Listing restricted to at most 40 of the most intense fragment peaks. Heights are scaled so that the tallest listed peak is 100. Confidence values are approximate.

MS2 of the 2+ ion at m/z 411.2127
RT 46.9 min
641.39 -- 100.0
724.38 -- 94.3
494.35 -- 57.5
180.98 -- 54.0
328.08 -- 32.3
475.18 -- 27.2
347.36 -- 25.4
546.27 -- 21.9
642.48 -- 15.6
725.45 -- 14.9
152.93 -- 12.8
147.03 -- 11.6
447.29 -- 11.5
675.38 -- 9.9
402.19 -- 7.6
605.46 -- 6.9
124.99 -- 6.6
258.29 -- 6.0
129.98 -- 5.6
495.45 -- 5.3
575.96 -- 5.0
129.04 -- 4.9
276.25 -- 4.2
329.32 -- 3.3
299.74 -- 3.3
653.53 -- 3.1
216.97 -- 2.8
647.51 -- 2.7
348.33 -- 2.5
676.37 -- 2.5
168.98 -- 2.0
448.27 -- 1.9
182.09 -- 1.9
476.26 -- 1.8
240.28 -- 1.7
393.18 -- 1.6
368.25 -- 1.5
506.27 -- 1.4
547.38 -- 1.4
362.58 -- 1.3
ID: AKQM(ox)AEK (likely)
Annotated peaks:
641.39 -- 100.0 none
724.38 -- 94.3 none
494.35 -- 57.5 y4
180.98 -- 54.0 none
328.08 -- 32.3 b3
475.18 -- 27.2 b4
347.36 -- 25.4 y3
546.27 -- 21.9 b5
642.48 -- 15.6 none
725.45 -- 14.9 none
152.93 -- 12.8 none
147.03 -- 11.6 y1
447.29 -- 11.5 a4
675.38 -- 9.9 b6
402.19 -- 7.6 parent-H2O++
605.46 -- 6.9 none
124.99 -- 6.6 none
258.29 -- 6.0 y2-H2O
129.98 -- 5.6 y1-NH3
495.45 -- 5.3 y4 M+1
575.96 -- 5.0 none
129.04 -- 4.9 y1-H2O
276.25 -- 4.2 y2
329.32 -- 3.3 none
299.74 -- 3.3 none
653.53 -- 3.1 none
216.97 -- 2.8 none
647.51 -- 2.7 none
348.33 -- 2.5 none
676.37 -- 2.5 b6 M+1
168.98 -- 2.0 none
448.27 -- 1.9 none
182.09 -- 1.9 none
476.26 -- 1.8 none
240.28 -- 1.7 none
393.18 -- 1.6 none
368.25 -- 1.5 none
506.27 -- 1.4 none
547.38 -- 1.4 b5 M+1
362.58 -- 1.3 none

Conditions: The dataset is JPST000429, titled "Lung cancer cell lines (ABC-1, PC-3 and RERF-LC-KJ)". Sample species: Homo sapiens. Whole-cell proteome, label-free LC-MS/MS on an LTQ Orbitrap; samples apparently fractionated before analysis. Sample conditions: strain: PC-3; material: cells; health: lung adenocarcinoma. Enzymatic digestion was performed using trypsin. Spectra were recorded on LTQ Orbitrap using CID fragmentation. Expect fragment mass errors of up to 0.5 m/z.